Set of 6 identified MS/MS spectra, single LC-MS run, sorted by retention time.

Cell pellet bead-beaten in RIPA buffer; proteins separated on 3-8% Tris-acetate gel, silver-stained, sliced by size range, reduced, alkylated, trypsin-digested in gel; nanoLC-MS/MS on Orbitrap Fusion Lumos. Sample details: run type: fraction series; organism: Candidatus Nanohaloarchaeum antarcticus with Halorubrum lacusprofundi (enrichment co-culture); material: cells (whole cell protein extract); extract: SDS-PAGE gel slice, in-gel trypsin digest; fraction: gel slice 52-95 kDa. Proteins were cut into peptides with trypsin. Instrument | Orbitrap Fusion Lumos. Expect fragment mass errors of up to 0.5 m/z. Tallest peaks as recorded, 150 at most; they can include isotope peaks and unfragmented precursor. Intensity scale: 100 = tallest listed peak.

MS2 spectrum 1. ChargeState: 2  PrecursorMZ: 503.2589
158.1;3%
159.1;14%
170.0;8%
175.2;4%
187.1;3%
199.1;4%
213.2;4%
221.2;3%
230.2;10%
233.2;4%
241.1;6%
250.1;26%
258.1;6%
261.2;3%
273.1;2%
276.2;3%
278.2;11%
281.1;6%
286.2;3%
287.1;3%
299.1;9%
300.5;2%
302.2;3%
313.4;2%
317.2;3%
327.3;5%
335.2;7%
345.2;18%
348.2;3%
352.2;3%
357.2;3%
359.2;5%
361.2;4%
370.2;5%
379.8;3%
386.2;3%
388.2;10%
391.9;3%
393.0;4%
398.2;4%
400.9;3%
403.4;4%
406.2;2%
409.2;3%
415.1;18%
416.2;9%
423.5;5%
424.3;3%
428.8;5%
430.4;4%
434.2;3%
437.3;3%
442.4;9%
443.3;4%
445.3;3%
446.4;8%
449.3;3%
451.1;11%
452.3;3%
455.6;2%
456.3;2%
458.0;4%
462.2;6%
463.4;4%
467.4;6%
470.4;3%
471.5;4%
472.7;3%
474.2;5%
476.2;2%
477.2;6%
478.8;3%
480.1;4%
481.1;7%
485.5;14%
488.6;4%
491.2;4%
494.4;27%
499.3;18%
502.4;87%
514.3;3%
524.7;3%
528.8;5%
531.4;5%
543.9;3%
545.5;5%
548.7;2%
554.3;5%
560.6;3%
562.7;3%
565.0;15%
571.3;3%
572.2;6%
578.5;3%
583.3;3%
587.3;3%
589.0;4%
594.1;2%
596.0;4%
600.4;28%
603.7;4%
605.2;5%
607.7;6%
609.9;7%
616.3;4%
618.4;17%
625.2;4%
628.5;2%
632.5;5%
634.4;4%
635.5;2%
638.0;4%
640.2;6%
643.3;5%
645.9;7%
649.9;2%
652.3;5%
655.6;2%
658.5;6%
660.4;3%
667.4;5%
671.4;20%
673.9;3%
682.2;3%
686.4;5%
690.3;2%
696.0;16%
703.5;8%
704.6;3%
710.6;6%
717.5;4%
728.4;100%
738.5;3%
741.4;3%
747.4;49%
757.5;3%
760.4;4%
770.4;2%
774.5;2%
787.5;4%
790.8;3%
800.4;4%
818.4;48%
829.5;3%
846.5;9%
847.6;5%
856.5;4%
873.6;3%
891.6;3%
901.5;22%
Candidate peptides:
- NYGATGPVAR 0.99
Modifications: none
Theoretical neutral mass: 1004.5039 Da
Order taken from the database: none
Peaks accounted for: 175.2 y1 +R, 345.2 y3 +VA, 442.4 y4 +P, 499.3 y5 +G, 600.4 y6 +T, 671.4 y7 +A, 728.4 y8 +G, 446.4 y9++ +Y, 278.2 b2 +NY, 335.2 b3 +G, 406.2 b4 +A, 760.4 b8, 317.2 b3-H2O, 388.2 b4-H2O, 643.3 b7-H2O, 250.1 a2, 494.4 precursor-H2O++

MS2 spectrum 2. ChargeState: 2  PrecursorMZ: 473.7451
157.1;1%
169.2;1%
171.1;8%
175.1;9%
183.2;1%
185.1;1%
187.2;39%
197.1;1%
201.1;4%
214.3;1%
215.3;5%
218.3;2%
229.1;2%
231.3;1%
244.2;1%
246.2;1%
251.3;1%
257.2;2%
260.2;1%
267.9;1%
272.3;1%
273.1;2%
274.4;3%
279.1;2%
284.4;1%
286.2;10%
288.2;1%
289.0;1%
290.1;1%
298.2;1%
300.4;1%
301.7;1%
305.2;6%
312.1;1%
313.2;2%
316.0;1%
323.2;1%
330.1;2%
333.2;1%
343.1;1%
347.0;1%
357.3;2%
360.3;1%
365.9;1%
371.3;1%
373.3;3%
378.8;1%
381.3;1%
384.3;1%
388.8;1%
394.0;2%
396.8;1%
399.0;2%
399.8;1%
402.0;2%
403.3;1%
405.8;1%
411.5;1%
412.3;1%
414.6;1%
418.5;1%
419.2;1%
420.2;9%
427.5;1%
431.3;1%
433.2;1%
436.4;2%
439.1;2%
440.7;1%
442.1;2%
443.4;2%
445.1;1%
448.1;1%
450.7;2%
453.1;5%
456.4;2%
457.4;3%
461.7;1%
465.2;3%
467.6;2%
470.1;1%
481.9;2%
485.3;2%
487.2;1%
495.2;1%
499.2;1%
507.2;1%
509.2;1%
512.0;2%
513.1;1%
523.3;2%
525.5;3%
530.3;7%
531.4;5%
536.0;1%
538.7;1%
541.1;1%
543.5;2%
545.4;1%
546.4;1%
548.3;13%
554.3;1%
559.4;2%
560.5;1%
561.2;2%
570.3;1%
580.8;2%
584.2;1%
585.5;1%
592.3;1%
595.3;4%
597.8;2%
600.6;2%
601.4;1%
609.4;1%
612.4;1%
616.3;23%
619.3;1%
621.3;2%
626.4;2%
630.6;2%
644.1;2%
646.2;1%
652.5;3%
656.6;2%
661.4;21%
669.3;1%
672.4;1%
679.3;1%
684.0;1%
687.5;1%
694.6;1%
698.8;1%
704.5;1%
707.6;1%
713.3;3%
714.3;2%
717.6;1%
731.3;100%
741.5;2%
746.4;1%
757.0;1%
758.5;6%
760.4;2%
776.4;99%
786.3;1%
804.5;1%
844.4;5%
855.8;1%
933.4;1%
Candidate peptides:
- GIDLQDSAK 0.99
Modifications: none
Theoretical neutral mass: 945.4767 Da
Order taken from the database: G1-I2, S7-K9
Peaks accounted for: 305.2 y3 +SAK, 420.2 y4 +D, 548.3 y5 +Q, 661.4 y6 +L, 776.4 y7 +D, 171.1 b2 +GI, 286.2 b3 +D, 201.1 y2-NH3, 530.3 y5-H2O, 758.5 y7-H2O

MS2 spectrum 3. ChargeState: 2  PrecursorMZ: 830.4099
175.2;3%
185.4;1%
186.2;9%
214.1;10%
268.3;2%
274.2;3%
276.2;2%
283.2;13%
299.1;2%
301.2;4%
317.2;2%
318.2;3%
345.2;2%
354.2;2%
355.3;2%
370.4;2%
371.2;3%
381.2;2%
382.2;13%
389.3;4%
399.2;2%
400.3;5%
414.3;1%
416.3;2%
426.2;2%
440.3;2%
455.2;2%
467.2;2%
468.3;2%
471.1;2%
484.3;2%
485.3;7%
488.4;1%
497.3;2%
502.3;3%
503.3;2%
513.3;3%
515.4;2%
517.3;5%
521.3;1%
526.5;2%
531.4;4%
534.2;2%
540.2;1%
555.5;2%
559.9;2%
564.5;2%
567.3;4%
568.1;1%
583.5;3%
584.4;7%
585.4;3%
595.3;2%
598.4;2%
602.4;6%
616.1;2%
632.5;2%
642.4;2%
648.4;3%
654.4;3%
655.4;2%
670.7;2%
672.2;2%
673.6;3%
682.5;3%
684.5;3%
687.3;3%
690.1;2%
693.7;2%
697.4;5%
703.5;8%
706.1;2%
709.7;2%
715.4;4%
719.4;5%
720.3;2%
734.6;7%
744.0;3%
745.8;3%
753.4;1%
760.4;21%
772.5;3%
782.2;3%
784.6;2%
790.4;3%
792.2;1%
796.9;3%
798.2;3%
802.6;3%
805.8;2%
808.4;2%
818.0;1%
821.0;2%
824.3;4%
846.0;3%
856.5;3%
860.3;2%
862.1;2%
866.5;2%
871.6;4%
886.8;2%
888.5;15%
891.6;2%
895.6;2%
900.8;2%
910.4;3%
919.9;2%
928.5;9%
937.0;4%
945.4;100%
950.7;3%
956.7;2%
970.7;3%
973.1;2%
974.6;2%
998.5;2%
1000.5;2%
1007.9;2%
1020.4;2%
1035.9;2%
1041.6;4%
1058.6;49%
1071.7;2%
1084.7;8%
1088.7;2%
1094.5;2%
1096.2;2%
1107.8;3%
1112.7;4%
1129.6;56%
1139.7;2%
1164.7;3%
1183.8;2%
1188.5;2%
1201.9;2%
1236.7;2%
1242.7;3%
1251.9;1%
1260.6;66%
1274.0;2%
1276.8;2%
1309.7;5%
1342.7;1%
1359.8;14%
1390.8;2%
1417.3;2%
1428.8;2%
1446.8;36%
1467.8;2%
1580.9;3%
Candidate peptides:
- NVSVMAIGQGGENEVR 0.99
Modifications: none
Theoretical neutral mass: 1658.8046 Da
Order taken from the database: N1-V2, G11-E12, N13-E14
Peaks accounted for: 175.2 y1 +R, 274.2 y2 +V, 517.3 y4 +NE, 703.5 y6 +GE, 760.4 y7 +G, 888.5 y8 +Q, 945.4 y9 +G, 1058.6 y10 +I, 1129.6 y11 +A, 1260.6 y12 +M, 1359.8 y13 +V, 1446.8 y14 +S, 214.1 b2 +NV, 301.2 b3 +S, 400.3 b4 +V, 531.4 b5 +M, 602.4 b6 +A, 715.4 b7 +I, 772.5 b8 +G, 928.5 y9-NH3, 1041.6 y10-NH3, 1112.7 y11-NH3, 1242.7 y12-H2O, 1428.8 y14-H2O, 283.2 b3-H2O, 382.2 b4-H2O, 513.3 b5-H2O, 584.4 b6-H2O, 697.4 b7-H2O, 186.2 a2

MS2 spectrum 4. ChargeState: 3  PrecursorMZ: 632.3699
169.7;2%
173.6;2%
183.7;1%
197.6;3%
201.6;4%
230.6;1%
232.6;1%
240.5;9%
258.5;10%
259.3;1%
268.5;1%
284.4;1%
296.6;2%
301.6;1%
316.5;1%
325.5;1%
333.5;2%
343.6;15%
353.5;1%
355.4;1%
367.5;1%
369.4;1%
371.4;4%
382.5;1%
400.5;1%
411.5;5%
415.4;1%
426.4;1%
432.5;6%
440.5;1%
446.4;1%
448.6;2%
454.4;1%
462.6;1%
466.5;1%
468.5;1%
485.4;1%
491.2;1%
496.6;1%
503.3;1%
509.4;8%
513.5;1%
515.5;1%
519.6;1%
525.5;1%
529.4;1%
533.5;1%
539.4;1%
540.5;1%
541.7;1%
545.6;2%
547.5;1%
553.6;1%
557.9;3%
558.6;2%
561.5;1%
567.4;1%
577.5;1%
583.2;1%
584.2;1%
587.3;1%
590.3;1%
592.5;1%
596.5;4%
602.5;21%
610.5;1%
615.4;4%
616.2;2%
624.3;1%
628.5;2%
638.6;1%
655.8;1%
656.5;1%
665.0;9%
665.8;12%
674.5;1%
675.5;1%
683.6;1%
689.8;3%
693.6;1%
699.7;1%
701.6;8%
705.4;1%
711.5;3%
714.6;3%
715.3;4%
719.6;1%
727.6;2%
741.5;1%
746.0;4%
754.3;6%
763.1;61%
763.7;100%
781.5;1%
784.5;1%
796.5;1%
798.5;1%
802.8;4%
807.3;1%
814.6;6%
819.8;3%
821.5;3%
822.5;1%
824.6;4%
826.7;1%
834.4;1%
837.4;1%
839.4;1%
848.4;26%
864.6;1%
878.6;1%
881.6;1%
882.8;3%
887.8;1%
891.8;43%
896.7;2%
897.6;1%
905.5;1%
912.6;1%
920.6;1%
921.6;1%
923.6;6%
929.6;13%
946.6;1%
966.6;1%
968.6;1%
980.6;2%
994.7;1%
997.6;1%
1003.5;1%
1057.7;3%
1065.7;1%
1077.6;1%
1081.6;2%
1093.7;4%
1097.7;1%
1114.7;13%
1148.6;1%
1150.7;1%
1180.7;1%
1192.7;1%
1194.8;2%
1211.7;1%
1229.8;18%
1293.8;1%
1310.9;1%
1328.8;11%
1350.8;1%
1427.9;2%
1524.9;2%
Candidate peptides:
- ISGLPVVDGKDLVGIVTGR 0.99
Modifications: none
Theoretical neutral mass: 1894.0888 Da
Order taken from the database: V16-R19
Peaks accounted for: 432.5 y4, 545.6 y5 +I, 602.5 y6 +G, 701.6 y7 +V, 814.6 y8 +L, 929.6 y9 +D, 1057.7 y10 +K, 1114.7 y11 +G, 557.9 y11++, 1229.8 y12 +D, 615.4 y12++, 1328.8 y13 +V, 665.0 y13++, 1427.9 y14 +V, 714.6 y14++, 1524.9 y15 +P, 763.1 y15++, 509.4 y15+++, 819.8 y16++ +L, 848.4 y17++ +G, 891.8 y18++ +S, 258.5 b3 +ISG, 371.4 b4 +L, 1194.8 b12, 882.8 y18-H2O++

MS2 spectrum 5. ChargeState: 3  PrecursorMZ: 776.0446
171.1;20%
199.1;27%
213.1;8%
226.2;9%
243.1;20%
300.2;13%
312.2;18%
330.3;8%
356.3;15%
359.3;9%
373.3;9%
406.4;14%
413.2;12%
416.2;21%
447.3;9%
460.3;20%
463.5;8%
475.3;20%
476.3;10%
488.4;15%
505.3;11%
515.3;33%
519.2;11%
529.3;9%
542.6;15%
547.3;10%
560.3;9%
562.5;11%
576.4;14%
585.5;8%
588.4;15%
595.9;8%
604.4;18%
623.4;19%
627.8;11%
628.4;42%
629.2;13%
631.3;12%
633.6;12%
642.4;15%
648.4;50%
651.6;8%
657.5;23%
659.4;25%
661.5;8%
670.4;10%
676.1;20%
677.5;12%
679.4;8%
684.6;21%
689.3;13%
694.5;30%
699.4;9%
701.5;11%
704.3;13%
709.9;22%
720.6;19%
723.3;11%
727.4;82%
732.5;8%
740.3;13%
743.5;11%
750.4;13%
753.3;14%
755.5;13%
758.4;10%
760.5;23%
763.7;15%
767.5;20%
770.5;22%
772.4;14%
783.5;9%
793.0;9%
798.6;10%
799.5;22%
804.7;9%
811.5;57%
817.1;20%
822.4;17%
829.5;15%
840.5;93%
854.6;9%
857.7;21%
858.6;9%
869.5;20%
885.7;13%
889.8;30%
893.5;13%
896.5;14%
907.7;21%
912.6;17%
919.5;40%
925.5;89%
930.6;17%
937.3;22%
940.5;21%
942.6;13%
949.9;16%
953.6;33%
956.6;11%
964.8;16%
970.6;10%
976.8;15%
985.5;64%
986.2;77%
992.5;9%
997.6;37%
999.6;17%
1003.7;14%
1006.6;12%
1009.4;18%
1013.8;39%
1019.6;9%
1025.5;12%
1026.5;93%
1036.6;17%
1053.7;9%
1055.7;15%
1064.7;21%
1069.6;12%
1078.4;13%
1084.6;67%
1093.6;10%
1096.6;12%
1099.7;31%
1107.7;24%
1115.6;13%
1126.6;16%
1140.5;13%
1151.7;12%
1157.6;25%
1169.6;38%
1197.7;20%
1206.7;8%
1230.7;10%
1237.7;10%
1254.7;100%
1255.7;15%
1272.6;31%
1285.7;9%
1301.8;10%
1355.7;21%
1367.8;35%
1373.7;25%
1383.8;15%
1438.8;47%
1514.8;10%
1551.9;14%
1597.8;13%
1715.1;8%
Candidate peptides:
- DYHVLVILTDMTNYC[+57.0215]EALR 0.99
Modifications: carbamidomethylation on C15
Theoretical neutral mass: 2325.1133 Da
Order taken from the database: D1-H3, A17-R19
Peaks accounted for: 359.3 y3 +ALR, 488.4 y4 +E, 648.4 y5 +C[+57.0215], 811.5 y6 +Y, 406.4 y6++, 925.5 y7 +N, 1026.5 y8 +T, 1157.6 y9 +M, 1272.6 y10 +D, 1373.7 y11 +T, 416.2 b3 +DYH, 515.3 b4 +V, 628.4 b5 +L, 727.4 b6 +V, 840.5 b7 +I, 953.6 b8 +L, 1169.6 b10 +TD, 585.5 b10++, 701.5 b12++ +MT, 758.4 b13++ +N, 631.3 y5-NH3, 1009.4 y8-NH3, 1036.6 b9-H2O, 1151.7 b10-H2O, 1383.8 b12-H2O, 699.4 a6, 629.2 b5 iso1

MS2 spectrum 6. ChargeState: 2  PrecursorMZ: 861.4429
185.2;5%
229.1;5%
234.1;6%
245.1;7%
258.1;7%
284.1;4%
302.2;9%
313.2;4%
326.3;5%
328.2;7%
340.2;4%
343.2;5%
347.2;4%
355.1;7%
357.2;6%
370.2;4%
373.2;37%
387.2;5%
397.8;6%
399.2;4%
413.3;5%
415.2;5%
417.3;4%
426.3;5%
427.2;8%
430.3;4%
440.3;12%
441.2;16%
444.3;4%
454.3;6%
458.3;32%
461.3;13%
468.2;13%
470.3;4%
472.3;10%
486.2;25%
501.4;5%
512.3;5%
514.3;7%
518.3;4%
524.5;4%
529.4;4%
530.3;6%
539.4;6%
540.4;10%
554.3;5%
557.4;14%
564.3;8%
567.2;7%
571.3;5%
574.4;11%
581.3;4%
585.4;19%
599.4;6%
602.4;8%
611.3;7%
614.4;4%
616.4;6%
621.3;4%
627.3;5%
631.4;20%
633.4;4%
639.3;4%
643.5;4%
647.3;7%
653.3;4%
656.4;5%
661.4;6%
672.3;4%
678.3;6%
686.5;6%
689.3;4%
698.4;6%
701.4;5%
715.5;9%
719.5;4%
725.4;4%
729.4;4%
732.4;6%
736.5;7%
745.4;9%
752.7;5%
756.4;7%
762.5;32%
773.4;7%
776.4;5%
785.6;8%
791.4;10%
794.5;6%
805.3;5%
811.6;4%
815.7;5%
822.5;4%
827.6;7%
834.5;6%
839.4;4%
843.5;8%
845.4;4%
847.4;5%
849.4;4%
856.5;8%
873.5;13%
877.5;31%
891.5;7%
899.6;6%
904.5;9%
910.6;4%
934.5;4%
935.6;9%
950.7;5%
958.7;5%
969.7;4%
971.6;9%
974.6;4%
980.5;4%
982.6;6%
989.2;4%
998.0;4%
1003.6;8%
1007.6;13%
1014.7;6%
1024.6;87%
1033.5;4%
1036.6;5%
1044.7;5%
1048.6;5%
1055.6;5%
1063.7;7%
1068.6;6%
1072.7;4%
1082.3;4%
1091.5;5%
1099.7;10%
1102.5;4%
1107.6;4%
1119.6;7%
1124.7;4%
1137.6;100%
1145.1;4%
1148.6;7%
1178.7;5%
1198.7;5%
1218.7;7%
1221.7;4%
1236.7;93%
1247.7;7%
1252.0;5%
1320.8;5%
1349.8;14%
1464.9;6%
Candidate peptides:
- AGEDIVIFDMGLNLSK 0.99
Modifications: none
Theoretical neutral mass: 1720.8706 Da
Order taken from the database: A1-E3, S15-K16
Peaks accounted for: 234.1 y2 +SK, 347.2 y3 +L, 461.3 y4 +N, 574.4 y5 +L, 631.4 y6 +G, 762.5 y7 +M, 877.5 y8 +D, 1024.6 y9 +F, 1137.6 y10 +I, 1236.7 y11 +V, 1349.8 y12 +I, 1464.9 y13 +D, 258.1 b3 +AGE, 373.2 b4 +D, 486.2 b5 +I, 585.4 b6 +V, 698.4 b7 +I, 845.4 b8 +F, 1091.5 b10 +DM, 1148.6 b11 +G, 444.3 y4-NH3, 614.4 y6-NH3, 745.4 y7-NH3, 1007.6 y9-NH3, 1119.6 y10-H2O, 1218.7 y11-H2O, 355.1 b4-H2O, 468.2 b5-H2O, 567.2 b6-H2O, 458.3 a5, 557.4 a6 or y5-NH3